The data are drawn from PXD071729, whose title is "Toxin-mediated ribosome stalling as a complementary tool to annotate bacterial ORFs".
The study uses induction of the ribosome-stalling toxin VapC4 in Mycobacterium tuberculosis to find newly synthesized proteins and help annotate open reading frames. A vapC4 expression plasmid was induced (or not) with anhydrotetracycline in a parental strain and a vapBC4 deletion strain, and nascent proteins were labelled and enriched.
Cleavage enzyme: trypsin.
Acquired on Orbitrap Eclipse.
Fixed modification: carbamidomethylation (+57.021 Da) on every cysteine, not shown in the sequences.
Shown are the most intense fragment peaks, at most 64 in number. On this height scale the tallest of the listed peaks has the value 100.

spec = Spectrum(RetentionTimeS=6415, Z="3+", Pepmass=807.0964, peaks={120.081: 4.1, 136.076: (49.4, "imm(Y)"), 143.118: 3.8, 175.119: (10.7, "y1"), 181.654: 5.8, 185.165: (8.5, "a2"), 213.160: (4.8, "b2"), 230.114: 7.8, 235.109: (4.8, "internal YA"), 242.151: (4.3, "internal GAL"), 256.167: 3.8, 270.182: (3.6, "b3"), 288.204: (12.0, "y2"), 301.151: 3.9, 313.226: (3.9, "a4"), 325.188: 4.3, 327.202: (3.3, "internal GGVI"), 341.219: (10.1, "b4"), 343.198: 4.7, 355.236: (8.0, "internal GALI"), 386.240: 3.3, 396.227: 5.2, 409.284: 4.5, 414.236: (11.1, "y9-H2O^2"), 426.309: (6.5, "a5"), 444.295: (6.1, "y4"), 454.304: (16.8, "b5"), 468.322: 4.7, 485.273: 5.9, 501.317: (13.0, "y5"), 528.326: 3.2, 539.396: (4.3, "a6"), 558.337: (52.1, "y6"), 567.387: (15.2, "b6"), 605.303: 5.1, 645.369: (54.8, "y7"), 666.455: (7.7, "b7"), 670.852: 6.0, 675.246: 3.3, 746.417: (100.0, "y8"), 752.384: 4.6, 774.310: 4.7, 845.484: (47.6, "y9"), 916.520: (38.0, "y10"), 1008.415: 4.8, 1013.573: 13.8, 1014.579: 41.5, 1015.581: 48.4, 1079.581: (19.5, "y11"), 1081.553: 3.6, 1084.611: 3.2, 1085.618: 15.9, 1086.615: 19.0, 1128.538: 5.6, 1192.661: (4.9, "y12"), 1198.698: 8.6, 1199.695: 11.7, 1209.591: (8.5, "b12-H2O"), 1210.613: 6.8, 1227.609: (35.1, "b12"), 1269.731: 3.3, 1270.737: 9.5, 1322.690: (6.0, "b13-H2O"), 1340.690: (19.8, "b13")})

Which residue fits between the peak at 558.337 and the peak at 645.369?
The distance between the peaks is 87.032, which fits the residue mass of serine (S), 87.032.

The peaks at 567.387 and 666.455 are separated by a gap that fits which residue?
They sit 99.068 apart, and that matches valine (V) (residue mass 99.068).

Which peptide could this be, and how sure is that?
LVGALIVDDDSELYAVTSGGGVIR (99%)
Probable second peptide in the scan: SAAIAIAPGPFVIDIR/2 at m/z 805.97, with 230.11 b3, 343.20 b4, 1013.57 y9, 1084.61 y10